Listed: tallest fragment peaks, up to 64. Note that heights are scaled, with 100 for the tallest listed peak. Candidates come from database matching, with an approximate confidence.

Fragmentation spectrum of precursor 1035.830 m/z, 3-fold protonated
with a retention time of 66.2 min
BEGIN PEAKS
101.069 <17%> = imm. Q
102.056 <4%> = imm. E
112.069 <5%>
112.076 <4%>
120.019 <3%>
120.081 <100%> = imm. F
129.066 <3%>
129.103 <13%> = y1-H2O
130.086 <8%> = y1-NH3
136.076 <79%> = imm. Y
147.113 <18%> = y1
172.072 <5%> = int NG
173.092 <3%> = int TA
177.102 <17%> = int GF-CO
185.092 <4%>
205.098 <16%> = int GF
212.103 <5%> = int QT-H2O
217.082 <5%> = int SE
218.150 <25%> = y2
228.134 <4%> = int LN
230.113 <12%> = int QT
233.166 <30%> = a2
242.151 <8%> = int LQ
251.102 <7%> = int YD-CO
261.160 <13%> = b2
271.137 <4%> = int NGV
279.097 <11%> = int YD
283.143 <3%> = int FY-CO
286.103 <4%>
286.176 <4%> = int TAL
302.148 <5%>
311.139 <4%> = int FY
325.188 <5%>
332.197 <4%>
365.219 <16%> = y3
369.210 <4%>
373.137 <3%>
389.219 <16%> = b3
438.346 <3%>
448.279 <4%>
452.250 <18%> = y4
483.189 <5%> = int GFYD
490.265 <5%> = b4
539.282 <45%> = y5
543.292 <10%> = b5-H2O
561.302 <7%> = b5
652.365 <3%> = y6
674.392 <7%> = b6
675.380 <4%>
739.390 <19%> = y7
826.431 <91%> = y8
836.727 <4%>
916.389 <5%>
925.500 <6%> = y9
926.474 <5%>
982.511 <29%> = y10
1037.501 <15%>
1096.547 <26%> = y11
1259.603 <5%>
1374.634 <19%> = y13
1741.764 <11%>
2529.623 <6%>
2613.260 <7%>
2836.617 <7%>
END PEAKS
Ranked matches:
- FLQTALNSSESSVGFYDYNGVSSISSFAK	0.99
Explained intensity: 86%; Bond coverage: 17 of 28; Source protein: Methyl-accepting chemotaxis protein (TPE_1408, S5ZZV9); Observed mass: 3104.468 Da; Peptide ends: one end was not made by the enzyme

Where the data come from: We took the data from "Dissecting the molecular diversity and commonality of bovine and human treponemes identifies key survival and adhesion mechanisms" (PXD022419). Proteolytic enzyme: trypsin. The instrument used was Q Exactive.